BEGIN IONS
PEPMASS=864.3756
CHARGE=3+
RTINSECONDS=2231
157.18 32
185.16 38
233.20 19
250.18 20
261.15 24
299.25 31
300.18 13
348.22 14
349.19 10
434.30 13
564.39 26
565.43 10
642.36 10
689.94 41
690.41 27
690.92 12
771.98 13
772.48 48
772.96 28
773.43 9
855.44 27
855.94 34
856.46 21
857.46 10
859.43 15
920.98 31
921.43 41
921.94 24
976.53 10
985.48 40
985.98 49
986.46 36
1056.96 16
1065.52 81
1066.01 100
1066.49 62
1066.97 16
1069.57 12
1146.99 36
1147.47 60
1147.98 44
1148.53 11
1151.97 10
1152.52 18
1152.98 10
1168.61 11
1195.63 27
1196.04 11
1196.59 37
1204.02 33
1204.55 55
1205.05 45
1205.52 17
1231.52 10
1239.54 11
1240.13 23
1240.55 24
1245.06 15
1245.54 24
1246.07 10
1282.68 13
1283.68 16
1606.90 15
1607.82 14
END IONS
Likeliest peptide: LANYC[Carbamidomethyl]EMSEDERDDAIDEFIR (confidence 0.99)
Modified residues: carbamidomethylation on C5
Theoretical neutral mass: 2590.0952 Da
Explained intensity: 30%
Protein's organism: Nitrosopumilus maritimus
Residues the ladder does not order: S8-D10, E11-D17, E18-F19, I20-R21
Peaks accounted for: y17^2+ (1065.52); y18^2+ (1147.47); y11^2+ (689.94); y16^2+ (985.48); b2 (185.16); y19^2+ (1204.02); a2 (157.18); b3 (299.25); y15^2+ (920.98); y14^2+ (855.44); y4 (564.39); b19^2+ (1152.52); a4 (434.30); y20^2+ (1239.54); y4 isotope (565.43); y16-18^2+ (976.53)

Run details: The sample under study is from Nitrosopumilus maritimus SCM1. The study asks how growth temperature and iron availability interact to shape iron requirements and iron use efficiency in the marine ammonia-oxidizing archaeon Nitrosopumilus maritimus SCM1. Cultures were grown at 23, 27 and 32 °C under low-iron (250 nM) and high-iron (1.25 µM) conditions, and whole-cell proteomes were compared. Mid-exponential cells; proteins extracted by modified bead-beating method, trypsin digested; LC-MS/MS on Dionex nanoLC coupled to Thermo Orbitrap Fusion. Digestion protease: trypsin. Analysis was carried out on Orbitrap Fusion. Expect fragment mass errors of up to 0.5 m/z.